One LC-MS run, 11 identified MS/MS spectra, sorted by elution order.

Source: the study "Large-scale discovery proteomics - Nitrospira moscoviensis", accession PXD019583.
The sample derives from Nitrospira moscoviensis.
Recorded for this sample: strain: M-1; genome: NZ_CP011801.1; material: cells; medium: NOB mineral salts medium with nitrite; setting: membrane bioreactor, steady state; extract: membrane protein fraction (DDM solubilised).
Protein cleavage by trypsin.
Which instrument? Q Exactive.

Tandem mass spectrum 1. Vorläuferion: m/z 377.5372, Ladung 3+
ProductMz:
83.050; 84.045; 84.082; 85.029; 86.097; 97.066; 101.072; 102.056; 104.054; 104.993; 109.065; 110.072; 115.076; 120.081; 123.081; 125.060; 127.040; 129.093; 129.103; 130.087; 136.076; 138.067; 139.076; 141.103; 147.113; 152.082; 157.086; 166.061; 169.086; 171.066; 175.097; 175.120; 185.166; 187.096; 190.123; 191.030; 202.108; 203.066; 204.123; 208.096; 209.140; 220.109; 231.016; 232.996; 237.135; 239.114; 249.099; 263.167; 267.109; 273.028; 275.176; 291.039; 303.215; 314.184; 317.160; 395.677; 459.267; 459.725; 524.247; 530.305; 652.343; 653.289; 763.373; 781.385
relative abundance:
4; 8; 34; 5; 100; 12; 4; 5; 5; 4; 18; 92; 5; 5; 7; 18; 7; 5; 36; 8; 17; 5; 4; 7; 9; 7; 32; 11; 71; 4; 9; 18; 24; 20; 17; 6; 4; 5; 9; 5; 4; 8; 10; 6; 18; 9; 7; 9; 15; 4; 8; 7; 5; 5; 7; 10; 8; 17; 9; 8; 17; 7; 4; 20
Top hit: LVHEGYERK
Confidence: 0.99
Alternative assignments: none
Chemical formula: C50H79N15O15
Theoretical neutral mass: 1129.5880 Da
Precursor mass error: +1.6 ppm
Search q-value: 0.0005
From protein: Protein translocase subunit SecA (secA, A0A0K2G7Q5)
Protein's organism: Nitrospira moscoviensis
Precursor neutral mass: 1129.590 Da
Stretches of unproven order: L1-V2, G5-E7
Assignments: 147.113 is y1 | 303.215 is y2 | 652.343 is y5 | 781.385 is y6 | 459.725 is y7(2+) | 129.103 is y1-18 | 130.087 is y1-17 | 763.373 is y6-18 | 185.166 is a2 | 84.045 is imm(E-18) | 84.082 is imm(K-17) | 86.097 is imm(L/I) | 102.056 is imm(E) | 110.072 is imm(H) | 136.076 is imm(Y)

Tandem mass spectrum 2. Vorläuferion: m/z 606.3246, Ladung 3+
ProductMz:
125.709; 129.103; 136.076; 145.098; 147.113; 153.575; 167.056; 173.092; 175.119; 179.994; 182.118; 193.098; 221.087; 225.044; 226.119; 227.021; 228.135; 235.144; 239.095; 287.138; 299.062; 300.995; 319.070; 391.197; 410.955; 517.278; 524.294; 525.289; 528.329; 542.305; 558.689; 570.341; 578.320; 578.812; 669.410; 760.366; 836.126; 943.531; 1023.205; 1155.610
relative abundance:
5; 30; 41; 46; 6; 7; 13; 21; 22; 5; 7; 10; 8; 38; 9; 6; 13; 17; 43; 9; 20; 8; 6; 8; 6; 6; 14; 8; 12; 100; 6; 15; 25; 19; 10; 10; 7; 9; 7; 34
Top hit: TAGGIYVPDSAKEKPQR
Confidence: 0.90
Alternative assignments: none
Chemical formula: C79H129N23O26
Theoretical neutral mass: 1815.9479 Da
Precursor mass error: +2.2 ppm
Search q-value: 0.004
From protein: Co-chaperonin GroES (groS, A0A0K2GAU8)
Protein's organism: Nitrospira moscoviensis
Precursor neutral mass: 1815.952 Da
Stretches of unproven order: T1-A2, I5-V7, P8-D9, S10-E13, K14-Q16
Assignments: 175.119 is y1 | 528.329 is y4 | 943.531 is y8 | 1155.610 is y10 | 173.092 is b2 | 287.138 is b4 | 145.098 is a2 | 228.135 is internal GGI | 391.197 is internal GGIY | 136.076 is imm(Y)

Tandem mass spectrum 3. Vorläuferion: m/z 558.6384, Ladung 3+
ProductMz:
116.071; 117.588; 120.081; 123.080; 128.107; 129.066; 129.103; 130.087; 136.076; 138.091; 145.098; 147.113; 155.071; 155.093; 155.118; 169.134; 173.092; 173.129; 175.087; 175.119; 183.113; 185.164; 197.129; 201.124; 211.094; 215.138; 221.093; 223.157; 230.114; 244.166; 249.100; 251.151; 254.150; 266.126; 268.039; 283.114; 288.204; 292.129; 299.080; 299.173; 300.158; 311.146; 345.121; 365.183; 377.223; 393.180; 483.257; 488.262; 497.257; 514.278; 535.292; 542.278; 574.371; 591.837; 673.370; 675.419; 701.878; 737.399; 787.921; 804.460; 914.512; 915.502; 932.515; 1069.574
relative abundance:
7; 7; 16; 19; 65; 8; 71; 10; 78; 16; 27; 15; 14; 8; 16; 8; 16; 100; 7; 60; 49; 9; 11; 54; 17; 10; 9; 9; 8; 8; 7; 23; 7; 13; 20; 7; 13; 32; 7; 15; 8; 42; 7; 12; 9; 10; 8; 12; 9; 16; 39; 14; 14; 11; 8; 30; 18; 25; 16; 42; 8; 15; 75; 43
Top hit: VTAGYLHQETGTKLR
Confidence: 0.99
Alternative assignments: none
Chemical formula: C73H120N22O23
Theoretical neutral mass: 1672.8897 Da
Precursor mass error: +2.2 ppm
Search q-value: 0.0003
From protein: Putative Vitamin B12 transporter BtuB (NITMOv2_1830, A0A0K2GBC1)
Protein's organism: Nitrospira moscoviensis
Precursor neutral mass: 1672.893 Da
Stretches of unproven order: G11-K13
Assignments: 175.119 is y1 | 288.204 is y2 | 574.371 is y5 | 675.419 is y6 | 804.460 is y7 | 932.515 is y8 | 1069.574 is y9 | 535.292 is y9(2+) | 591.837 is y10(2+) | 673.370 is y11(2+) | 701.878 is y12(2+) | 737.399 is y13(2+) | 787.921 is y14(2+) | 201.124 is b2 | 914.512 is y8-18 | 915.502 is y8-17 | 183.113 is b2-18 | 254.150 is b3-18 | 173.129 is a2 | 244.166 is a3 | 129.066 is internal AG | 145.098 is internal TA-28 | 173.092 is internal TA | 221.093 is internal GY | 223.157 is internal LH-28 | 230.114 is internal TAG | 251.151 is internal LH | 266.126 is internal HQ | 292.129 is internal AGY | 393.180 is internal TAGY | 542.278 is internal YLHQ | 136.076 is imm(Y)

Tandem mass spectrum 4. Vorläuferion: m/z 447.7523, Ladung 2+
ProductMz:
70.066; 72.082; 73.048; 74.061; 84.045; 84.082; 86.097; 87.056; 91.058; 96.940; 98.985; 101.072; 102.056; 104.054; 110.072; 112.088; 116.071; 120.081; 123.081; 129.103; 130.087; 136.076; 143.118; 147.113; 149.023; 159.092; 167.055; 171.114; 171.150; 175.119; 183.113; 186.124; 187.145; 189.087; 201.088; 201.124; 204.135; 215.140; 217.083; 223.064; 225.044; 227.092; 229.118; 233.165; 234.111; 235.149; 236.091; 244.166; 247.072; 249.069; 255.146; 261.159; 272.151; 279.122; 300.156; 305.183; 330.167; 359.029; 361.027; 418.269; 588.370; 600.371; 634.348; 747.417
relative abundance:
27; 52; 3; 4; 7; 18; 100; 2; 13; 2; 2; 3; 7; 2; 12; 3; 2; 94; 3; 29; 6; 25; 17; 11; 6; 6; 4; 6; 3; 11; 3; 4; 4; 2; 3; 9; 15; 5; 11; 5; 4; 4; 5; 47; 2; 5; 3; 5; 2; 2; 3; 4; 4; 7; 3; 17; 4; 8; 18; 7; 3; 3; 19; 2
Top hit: FISELTGK
Confidence: 0.99
Alternative assignments: none
Chemical formula: C41H67N9O13
Theoretical neutral mass: 893.4858 Da
Precursor mass error: +4.7 ppm
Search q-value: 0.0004
From protein: Putative general secretion pathway protein D (NITMOv2_4575, A0A0K2GJ26)
Protein's organism: Nitrospira moscoviensis
Precursor neutral mass: 893.490 Da
Stretches of unproven order: S3-E4
Assignments: 147.113 is y1 | 204.135 is y2 | 305.183 is y3 | 418.269 is y4 | 634.348 is y6 | 747.417 is y7 | 261.159 is b2 | 129.103 is y1-18 | 130.087 is y1-17 | 186.124 is y2-18 | 201.124 is y4-17(2+) | 233.165 is a2 | 187.145 is internal LT-28 | 189.087 is internal SE-28 | 215.140 is internal LT | 217.083 is internal SE | 330.167 is internal ISE | 74.061 is imm(T) | 84.045 is imm(E-18) | 84.082 is imm(K-17) | 86.097 is imm(L/I) | 102.056 is imm(E) | 120.081 is imm(F)

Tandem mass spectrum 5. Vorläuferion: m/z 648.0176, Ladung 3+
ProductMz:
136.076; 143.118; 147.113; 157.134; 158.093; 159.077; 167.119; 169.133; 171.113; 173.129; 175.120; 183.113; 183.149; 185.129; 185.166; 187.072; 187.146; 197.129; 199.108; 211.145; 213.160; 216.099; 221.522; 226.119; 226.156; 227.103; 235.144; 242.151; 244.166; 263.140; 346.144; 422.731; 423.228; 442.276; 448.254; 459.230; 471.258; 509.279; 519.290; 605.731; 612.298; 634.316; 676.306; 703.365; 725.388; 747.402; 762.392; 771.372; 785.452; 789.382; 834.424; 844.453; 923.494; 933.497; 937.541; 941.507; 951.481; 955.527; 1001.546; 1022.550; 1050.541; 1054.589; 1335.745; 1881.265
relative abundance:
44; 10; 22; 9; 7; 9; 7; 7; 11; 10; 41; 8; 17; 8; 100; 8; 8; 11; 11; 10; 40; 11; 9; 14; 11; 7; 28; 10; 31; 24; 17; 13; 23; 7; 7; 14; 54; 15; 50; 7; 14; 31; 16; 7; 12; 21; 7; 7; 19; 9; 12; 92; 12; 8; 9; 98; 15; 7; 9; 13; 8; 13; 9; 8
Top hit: LVSDKPTM[+15.9949]LPPLDAATTR
Confidence: 0.99
Alternative assignments: none
Chemical formula: C84H144N22O28S
Theoretical neutral mass: 1941.0241 Da
Precursor mass error: +3.5 ppm
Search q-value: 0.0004
From protein: Squalene--hopene cyclase (shc, A0A0K2G895)
Protein's organism: Nitrospira moscoviensis
Precursor neutral mass: 1941.031 Da
Stretches of unproven order: L1-V2, S3-M8, A15-T17
Assignments: 175.120 is y1 | 448.254 is y4 | 519.290 is y5 | 634.316 is y6 | 747.402 is y7 | 844.453 is y8 | 422.731 is y8(2+) | 941.507 is y9 | 471.258 is y9(2+) | 1054.589 is y10 | 213.160 is b2 | 1001.546 is b9 | 158.093 is y1-17 | 923.494 is y9-18 | 937.541 is b9-64 | 185.166 is a2 | 159.077 is internal DA-28 | 171.113 is internal PT-28 | 183.149 is internal LP-28 | 187.072 is internal DA | 199.108 is internal PT | 211.145 is internal LP | 226.156 is internal KP | 346.144 is internal PTM[+15.9949] | 423.228 is internal PPLD | 459.230 is internal PTM[+15.9949]L

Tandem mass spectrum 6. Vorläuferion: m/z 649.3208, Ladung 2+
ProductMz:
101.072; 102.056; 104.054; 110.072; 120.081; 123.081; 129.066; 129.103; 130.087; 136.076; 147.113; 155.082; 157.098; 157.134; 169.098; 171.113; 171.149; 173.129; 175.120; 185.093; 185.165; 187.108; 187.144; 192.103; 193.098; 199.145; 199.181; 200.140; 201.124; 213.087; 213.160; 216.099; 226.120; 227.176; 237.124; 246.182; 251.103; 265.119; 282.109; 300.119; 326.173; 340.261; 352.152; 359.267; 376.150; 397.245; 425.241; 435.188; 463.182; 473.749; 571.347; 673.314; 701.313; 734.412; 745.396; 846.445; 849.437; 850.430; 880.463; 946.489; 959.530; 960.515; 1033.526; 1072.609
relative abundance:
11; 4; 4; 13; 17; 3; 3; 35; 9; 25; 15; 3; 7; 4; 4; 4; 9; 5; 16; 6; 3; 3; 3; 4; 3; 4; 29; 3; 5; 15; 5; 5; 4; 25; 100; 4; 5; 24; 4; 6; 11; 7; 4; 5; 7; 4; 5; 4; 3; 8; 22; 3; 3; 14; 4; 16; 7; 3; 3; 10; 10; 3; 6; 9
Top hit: TYSPDYPDLVK
Confidence: 0.99
Alternative assignments: none
Chemical formula: C60H88N12O20
Theoretical neutral mass: 1296.6238 Da
Precursor mass error: +2.5 ppm
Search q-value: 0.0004
From protein: ATP-dependent zinc metalloprotease FtsH (ftsH, A0A0K2GB75)
Protein's organism: Nitrospira moscoviensis
Precursor neutral mass: 1296.627 Da
Stretches of unproven order: T1-Y2, P7-D8
Assignments: 147.113 is y1 | 246.182 is y2 | 359.267 is y3 | 571.347 is y5 | 734.412 is y6 | 849.437 is y7 | 946.489 is y8 | 473.749 is y8(2+) | 1033.526 is y9 | 265.119 is b2 | 352.152 is b3 | 129.103 is y1-18 | 130.087 is y1-17 | 237.124 is a2 | 157.098 is internal SP-28 | 185.093 is internal SP | 185.165 is internal LV-28 | 213.087 is internal PD | 213.160 is internal LV | 251.103 is internal YS | 282.109 is internal SPD-18 | 300.119 is internal SPD | 326.173 is internal PDL | 376.150 is internal PDY | 425.241 is internal PDLV | 463.182 is internal YSPD | 701.313 is internal PDYPDL | 136.076 is imm(Y)

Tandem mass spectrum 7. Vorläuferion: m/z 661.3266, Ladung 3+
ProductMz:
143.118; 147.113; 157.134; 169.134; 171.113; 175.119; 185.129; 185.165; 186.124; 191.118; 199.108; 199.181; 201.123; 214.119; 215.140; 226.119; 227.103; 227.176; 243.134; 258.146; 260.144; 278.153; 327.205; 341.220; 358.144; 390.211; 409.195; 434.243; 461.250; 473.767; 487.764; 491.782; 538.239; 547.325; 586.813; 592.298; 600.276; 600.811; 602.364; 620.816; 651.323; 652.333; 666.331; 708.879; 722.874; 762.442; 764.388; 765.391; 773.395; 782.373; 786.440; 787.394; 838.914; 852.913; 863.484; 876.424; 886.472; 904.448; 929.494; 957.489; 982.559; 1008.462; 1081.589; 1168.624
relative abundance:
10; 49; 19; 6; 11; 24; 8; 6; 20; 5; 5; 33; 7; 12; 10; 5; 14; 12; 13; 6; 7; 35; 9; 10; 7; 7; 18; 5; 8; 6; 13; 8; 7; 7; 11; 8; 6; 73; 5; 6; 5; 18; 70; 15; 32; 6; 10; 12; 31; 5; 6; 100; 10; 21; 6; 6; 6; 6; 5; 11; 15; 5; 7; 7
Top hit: RLREQGYAPEMIEMMK
Confidence: 0.90
Alternative assignments: none
Chemical formula: C84H140N24O25S3
Theoretical neutral mass: 1980.9584 Da
Precursor mass error: -0.2 ppm
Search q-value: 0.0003
Precursor neutral mass: 1980.958 Da
Stretches of unproven order: R1-A8, P9-E10
Assignments: 147.113 is y1 | 278.153 is y2 | 409.195 is y3 | 538.239 is y4 | 651.323 is y5 | 1008.462 is y8 | 487.764 is b8(2+) | 600.811 is b10(2+) | 666.331 is b11(2+) | 722.874 is b12(2+) | 787.394 is b13(2+) | 852.913 is b14(2+) | 260.144 is y2-18 | 957.489 is b8-17 | 592.298 is b10-17(2+) | 199.108 is internal PE-28 | 215.140 is internal IE-28 | 227.103 is internal PE | 243.134 is internal IE | 358.144 is internal PEM

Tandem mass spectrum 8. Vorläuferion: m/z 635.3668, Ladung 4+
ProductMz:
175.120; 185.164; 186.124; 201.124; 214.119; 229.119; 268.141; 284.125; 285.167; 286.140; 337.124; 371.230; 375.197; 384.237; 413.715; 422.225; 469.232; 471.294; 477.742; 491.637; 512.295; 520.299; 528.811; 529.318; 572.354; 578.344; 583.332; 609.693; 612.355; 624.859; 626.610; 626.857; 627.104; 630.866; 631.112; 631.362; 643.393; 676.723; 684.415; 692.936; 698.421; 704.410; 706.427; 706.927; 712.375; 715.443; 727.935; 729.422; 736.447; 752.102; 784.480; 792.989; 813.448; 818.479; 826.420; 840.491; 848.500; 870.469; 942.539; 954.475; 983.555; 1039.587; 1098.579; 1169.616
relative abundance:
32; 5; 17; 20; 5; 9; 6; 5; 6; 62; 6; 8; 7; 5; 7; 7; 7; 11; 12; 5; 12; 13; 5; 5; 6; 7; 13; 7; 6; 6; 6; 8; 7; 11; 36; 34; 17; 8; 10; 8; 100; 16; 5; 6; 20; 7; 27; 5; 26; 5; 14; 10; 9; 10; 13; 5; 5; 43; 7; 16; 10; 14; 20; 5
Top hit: QRVQAENQLSVLVGRRPFAITR
Confidence: 0.98
Alternative assignments: none
Chemical formula: C110H188N38O31
Theoretical neutral mass: 2537.4303 Da
Precursor mass error: +3.1 ppm
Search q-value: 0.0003
From protein: RND efflux system, outer membrane factor lipoprotein (ttgC, A0A0K2G6B8)
Protein's organism: Nitrospira moscoviensis
Precursor neutral mass: 2537.438 Da
Stretches of unproven order: Q1-R2, L12-R16, P17-T21
Assignments: 175.120 is y1 | 704.410 is y6 | 643.393 is y11(2+) | 692.936 is y12(2+) | 736.447 is y13(2+) | 792.989 is y14(2+) | 609.693 is y16(3+) | 752.102 is y20(3+) | 285.167 is b2 | 384.237 is b3 | 512.295 is b4 | 583.332 is b5 | 712.375 is b6 | 826.420 is b7 | 413.715 is b7(2+) | 954.475 is b8 | 477.742 is b8(2+) | 612.355 is b16(3+) | 186.124 is y3-18(2+) | 528.811 is y9-17(2+) | 578.344 is y10-17(2+) | 684.415 is y12-17(2+) | 727.935 is y13-17(2+) | 784.480 is y14-17(2+) | 848.500 is y15-17(2+) | 268.141 is b2-17 | 469.232 is b8-17(2+) | 630.866 is parent-18(4+) | 631.112 is parent-17(4+) | 201.124 is internal LS | 529.318 is y9-17(2+)+i | 631.362 is parent-17(4+)+i

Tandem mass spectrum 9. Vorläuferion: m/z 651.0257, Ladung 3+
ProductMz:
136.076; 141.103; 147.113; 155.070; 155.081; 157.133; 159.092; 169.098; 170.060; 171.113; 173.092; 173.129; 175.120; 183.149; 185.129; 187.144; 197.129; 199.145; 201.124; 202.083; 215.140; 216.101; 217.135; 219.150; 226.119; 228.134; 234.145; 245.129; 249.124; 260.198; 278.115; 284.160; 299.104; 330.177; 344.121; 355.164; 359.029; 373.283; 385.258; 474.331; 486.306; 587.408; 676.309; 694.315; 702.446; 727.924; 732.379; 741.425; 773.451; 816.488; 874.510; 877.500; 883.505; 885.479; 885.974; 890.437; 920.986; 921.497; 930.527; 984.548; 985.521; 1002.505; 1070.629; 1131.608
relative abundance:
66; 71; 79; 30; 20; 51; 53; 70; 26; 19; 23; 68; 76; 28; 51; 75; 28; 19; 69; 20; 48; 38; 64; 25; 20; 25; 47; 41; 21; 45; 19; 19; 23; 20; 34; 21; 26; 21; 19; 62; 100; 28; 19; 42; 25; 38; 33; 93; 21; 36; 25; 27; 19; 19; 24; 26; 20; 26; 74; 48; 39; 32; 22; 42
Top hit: NSKYNSLTINNDITLLK
Confidence: 0.99
Alternative assignments: none
Chemical formula: C85H143N23O29
Theoretical neutral mass: 1950.0422 Da
Precursor mass error: +6.7 ppm
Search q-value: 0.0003
From protein: Chymotrypsinogen A (P00766)
Protein's organism: Bos taurus
Precursor neutral mass: 1950.055 Da
Stretches of unproven order: N1-S2, Y4-S6, L7-I9
Assignments: 147.113 is y1 | 260.198 is y2 | 373.283 is y3 | 187.144 is y3(2+) | 474.331 is y4 | 587.408 is y5 | 702.446 is y6 | 816.488 is y7 | 930.527 is y8 | 202.083 is b2 | 330.177 is b3 | 694.315 is b6 | 676.309 is b6-18 | 890.437 is b8-18 | 344.121 is internal NND | 136.076 is imm(Y)

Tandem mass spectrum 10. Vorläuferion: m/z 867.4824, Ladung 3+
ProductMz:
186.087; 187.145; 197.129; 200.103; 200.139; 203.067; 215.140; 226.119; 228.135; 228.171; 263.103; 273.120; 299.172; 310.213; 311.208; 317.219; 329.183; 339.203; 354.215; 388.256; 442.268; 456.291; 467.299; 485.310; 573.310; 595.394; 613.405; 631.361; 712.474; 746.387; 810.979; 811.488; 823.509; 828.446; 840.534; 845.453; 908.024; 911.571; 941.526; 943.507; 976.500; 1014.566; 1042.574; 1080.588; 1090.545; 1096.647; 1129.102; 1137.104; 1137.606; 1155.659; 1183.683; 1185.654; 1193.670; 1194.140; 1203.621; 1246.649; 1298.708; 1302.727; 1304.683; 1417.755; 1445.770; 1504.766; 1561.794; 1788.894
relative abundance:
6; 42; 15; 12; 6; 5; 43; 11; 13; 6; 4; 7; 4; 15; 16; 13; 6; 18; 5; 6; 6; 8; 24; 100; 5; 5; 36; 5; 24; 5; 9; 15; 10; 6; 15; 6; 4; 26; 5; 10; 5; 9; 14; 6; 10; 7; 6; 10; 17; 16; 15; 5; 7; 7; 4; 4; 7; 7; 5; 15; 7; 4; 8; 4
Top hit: LTINMVDRVLFDSGQAQVKPAGLK
Confidence: 0.99
Alternative assignments: none
Chemical formula: C115H194N32O34S
Theoretical neutral mass: 2599.4156 Da
Precursor mass error: +3.8 ppm
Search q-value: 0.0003
From protein: OmpA-like domain-containing protein (NITMOv2_2507, A0A0K2GD97)
Protein's organism: Nitrospira moscoviensis
Precursor neutral mass: 2599.425 Da
Stretches of unproven order: L1-T2, V6-R8, G14-Q15, G22-K24
Assignments: 317.219 is y3 | 388.256 is y4 | 485.310 is y5 | 613.405 is y6 | 712.474 is y7 | 840.534 is y8 | 911.571 is y9 | 456.291 is y9(2+) | 1096.647 is y11 | 1183.683 is y12 | 1298.708 is y13 | 1445.770 is y14 | 1014.566 is y19(2+) | 1137.104 is y21(2+) | 215.140 is b2 | 442.268 is b4 | 573.310 is b5 | 943.507 is b8 | 1042.574 is b9 | 1155.659 is b10 | 1302.727 is b11 | 1417.755 is b12 | 823.509 is y8-17 | 197.129 is b2-18 | 310.213 is b3-18 | 187.145 is a2 | 186.087 is internal GQ | 200.103 is internal QA | 200.139 is internal IN-28 | 203.067 is internal DS | 226.119 is internal PAG | 228.135 is internal IN | 228.171 is internal VK | 263.103 is internal FD | 273.120 is internal SGQ | 299.172 is internal AQV | 329.183 is internal TIN | 339.203 is internal PAGL | 354.215 is internal KPAG | 1137.606 is y21(2+)+i

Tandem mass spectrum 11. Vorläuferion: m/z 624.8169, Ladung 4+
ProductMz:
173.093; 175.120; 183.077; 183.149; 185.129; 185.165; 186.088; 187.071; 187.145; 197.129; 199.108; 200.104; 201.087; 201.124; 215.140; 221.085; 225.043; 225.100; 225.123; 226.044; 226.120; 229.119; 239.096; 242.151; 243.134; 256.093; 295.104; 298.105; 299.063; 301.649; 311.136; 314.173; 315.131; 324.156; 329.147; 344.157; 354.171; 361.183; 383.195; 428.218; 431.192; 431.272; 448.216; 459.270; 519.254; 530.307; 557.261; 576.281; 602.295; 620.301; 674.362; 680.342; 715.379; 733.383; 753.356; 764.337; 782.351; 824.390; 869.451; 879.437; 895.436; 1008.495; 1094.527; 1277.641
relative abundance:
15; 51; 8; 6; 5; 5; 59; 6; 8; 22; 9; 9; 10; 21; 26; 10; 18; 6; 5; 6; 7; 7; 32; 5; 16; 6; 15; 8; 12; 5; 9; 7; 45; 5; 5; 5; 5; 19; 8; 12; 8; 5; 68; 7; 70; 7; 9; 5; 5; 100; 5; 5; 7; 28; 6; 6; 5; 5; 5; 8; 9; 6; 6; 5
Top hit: NAELEAQLAAAHSEASGLLTASGER
Confidence: 0.99
Alternative assignments: none
Chemical formula: C103H170N32O40
Theoretical neutral mass: 2495.2252 Da
Precursor mass error: +5.3 ppm
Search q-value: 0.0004
From protein: Putative Outer membrane protein, OmpA/MotB family (NITMOv2_0198, A0A0K2G6R5)
Protein's organism: Nitrospira moscoviensis
Precursor neutral mass: 2495.238 Da
Stretches of unproven order: N1-A2, A6-L8, A9-H12, S13-L18, G23-E24
Assignments: 175.120 is y1 | 361.183 is y3 | 448.216 is y4 | 519.254 is y5 | 620.301 is y6 | 733.383 is y7 | 1277.641 is y13 | 186.088 is b2 | 315.131 is b3 | 428.218 is b4 | 557.261 is b5 | 869.451 is b8 | 344.157 is y3-17 | 431.192 is y4-17 | 602.295 is y6-18 | 301.649 is y6-18(2+) | 715.379 is y7-18 | 298.105 is b3-17 | 173.093 is internal TA | 183.077 is internal AE-18 | 185.129 is internal LA | 187.071 is internal GE | 187.145 is internal LT-28 | 197.129 is internal LT-18 | 200.104 is internal AQ | 201.087 is internal AE | 215.140 is internal LT | 225.100 is internal HS | 225.123 is internal EL-18 | 242.151 is internal QL | 243.134 is internal EL | 311.136 is internal EAQ-18 | 314.173 is internal AEL | 329.147 is internal EAQ